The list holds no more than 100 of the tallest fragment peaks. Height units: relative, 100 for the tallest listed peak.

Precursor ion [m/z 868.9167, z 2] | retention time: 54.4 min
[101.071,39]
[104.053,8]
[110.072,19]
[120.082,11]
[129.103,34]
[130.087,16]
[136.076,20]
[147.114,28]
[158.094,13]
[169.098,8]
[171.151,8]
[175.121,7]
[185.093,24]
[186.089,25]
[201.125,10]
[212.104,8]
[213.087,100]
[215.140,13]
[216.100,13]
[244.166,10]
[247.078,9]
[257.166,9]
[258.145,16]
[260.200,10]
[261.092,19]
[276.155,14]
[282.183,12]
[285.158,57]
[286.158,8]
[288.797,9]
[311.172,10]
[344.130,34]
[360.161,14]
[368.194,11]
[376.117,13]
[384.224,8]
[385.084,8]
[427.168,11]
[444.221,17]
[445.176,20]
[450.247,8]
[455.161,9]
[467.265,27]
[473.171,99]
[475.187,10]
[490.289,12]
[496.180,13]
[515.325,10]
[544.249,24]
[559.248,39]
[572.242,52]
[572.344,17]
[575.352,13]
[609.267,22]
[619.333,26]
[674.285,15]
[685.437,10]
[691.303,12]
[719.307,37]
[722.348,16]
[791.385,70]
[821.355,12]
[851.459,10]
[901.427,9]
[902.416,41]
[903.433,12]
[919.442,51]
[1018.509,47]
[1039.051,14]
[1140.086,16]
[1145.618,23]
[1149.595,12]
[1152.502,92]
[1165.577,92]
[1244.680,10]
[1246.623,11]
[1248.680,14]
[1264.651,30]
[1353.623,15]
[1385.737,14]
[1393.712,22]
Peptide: PDMEVFVQGDETLEK (strong, 90%)
PTMs: none | Molecular formula: C75H117N17O28S | Calculated monoisotopic mass: 1735.7975 Da | Explained intensity: 62% | Bond coverage: 11 of 14 | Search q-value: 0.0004 | Protein: Probable transcriptional regulatory protein HAH1 (YGR021W, P53212) | Neutral mass: 1735.819 Da
Peak labels: b2 at 213.09; b4 at 473.17; y10 at 1165.58; y7 at 791.39; internal VQG at 285.16; b5 at 572.24; y8 at 919.44; y9 at 1018.51; y8-17 at 902.42; imm(Q) at 101.07; b6 at 719.31; b3 at 344.13; y1-18 at 129.10; y11 at 1264.65; y1 at 147.11; y5 at 619.33; internal QG at 186.09; a5 at 544.25; a2 at 185.09; a4 at 445.18; internal ME at 261.09; y1-17 at 130.09; y2-18 at 258.15; y2 at 276.16; internal MEV at 360.16; internal TL at 215.14; internal QG-28 at 158.09; internal DME at 376.12; y4 at 490.29; y11-18 at 1246.62; imm(F) at 120.08; internal DMEV at 475.19; internal DM at 247.08; y8-18 at 901.43; b4-18 at 455.16; imm(M) at 104.05

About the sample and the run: Taxon: Saccharomyces cerevisiae. The sample: material: mitochondria; genotype: wild type; method: Orbitrap Exploris 480, DDA positive mode. Proteolysis: trypsin. MS2 fragmentation method: HCD.